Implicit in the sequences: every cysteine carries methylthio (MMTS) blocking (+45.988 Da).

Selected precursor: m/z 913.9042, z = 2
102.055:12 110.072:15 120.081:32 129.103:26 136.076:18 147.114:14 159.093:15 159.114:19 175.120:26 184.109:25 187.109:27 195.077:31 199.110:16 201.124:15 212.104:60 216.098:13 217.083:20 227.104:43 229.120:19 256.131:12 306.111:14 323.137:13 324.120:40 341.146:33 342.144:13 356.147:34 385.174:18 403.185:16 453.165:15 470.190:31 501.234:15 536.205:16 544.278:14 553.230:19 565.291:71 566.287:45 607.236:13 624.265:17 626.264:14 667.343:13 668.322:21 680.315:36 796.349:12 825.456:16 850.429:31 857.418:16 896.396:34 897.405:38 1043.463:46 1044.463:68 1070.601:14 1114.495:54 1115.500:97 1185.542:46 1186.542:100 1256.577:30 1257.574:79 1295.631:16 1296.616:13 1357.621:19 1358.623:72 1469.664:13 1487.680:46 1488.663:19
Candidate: NPEETAAAFTDDGWFR
Match confidence: 99%
Also possible: none
Modified residues: none
Monoisotopic mass: 1825.7907 Da
Error: +1.7 ppm
Cleavages seen: 11 of 15
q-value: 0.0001
Source protein: Long-chain-fatty-acid--CoA ligase 4 (FAA4, P47912)
Location: 516-531
Measured neutral mass: 1825.794 Da
Peak identities: imm E 102.06 | imm F 120.08 | imm W 159.09 | y1 175.12 | a2 184.11 | b2-17 195.08 | b2 212.10 | b3-18 323.14 | b3-17 324.12 | b3 341.15 | internal-PEE 356.15 | b4-17 453.17 | b4 470.19 | b5-18 553.23 | y4 565.29 | b6-18 624.27 | y5 680.32 | y7 896.40 | y7 M+1 897.41 | y8 1043.46 | y9 1114.50 | y10 1185.54 | y11 1256.58 | y12 1357.62

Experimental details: Derived from Saccharomyces cerevisiae. Conditions of this sample: material: mitochondria; method: Orbitrap Exploris 480, DDA positive mode. The peptides result from digestion with trypsin.